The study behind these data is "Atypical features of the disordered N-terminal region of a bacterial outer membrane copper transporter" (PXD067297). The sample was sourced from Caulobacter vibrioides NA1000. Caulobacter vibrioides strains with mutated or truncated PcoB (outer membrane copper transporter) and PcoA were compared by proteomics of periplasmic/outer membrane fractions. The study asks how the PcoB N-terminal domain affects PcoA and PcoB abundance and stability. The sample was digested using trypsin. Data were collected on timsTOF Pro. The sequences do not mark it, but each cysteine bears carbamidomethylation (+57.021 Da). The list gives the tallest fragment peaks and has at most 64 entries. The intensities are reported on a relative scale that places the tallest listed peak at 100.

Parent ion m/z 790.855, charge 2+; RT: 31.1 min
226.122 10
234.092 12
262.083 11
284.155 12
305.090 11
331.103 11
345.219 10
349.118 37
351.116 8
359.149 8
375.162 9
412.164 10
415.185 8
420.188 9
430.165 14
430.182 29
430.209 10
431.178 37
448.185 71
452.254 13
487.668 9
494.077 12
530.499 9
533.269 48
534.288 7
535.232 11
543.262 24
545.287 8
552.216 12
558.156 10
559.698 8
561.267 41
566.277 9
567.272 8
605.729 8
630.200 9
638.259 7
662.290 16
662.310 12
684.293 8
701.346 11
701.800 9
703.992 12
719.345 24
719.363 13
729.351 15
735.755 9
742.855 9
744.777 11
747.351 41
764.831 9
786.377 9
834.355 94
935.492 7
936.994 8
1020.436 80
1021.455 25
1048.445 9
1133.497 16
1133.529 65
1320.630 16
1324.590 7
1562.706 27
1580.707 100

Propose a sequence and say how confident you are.
#1 CTSVLWN(deam)GEAGETR [almost certain]

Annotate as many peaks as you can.
533.269 [y5]; 662.310 [y6]; 719.345 [y7]; 834.355 [y8]; 1020.436 [y9]; 1133.529 [y10]; 567.272 [y10^2]; 262.083 [b2]; 349.118 [b3]; 448.185 [b4]; 561.267 [b5]; 747.351 [b6]; 1048.445 [b9]; 331.103 [b3-H2O]; 430.182 [b4-H2O]; 543.262 [b5-H2O]; 729.351 [b6-H2O]; 234.092 [a2]; 1580.707 [precursor]

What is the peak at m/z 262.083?
m/z 262.083 = b2; the first 2 residues (CT), charge 1+.

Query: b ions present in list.
b2, b3, b4, b5, b6 and b9.

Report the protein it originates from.
Large ribosomal subunit assembly factor BipA (bipA, A0A0H3C6J8), residues 58 to 71.